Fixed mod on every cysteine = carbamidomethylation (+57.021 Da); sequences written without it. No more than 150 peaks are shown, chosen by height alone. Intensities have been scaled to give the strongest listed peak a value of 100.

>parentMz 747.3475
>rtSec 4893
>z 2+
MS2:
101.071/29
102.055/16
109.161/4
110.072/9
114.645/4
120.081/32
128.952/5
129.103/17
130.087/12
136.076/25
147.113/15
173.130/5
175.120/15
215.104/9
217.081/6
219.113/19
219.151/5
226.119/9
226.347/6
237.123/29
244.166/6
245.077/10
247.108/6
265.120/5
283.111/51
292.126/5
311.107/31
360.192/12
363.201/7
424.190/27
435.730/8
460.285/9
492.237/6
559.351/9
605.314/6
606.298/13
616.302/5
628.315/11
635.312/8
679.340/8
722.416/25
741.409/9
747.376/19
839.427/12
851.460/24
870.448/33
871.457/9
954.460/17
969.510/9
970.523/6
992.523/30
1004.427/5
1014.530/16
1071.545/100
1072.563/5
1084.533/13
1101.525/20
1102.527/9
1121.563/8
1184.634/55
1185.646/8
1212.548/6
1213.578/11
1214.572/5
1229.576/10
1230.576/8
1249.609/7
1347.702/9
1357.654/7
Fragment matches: 101.07 Q immonium | 102.06 E immonium | 120.08 F immonium | 136.08 Y immonium | 175.12 y1 | 237.12 a2 | 247.11 b2-18 | 265.12 b2 | 363.20 y3 | 492.24 y4 | 606.30 y10-18^2 | 839.43 y7 | 954.46 y8 | 1101.53 y9 | 1102.53 y9 iso1 | 1212.55 y10-17 | 1229.58 y10 | 1230.58 y10 iso1
Best hit: TYQFDSFLESTR
Est. probability: 0.99
Mods: none | Mass error: -2.0 ppm | Measured neutral mass: 1492.680 Da | Order not shown by the fragments: T1-Y2, S6-L8, S10-T11
Probably mixed in: M[Oxidation]YLGYEYVTAIR, 2+, precursor 747.87. Ions: 311.11 b2 | 424.19 b3 | 851.46 y7 | 1014.53 y8 | 1071.55 y9 | 1184.63 y10 | 1347.70 y11

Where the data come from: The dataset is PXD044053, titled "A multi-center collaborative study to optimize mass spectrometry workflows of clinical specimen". Organism: Homo sapiens. Proteins were digested with trypsin. Fragmentation mode: HCD.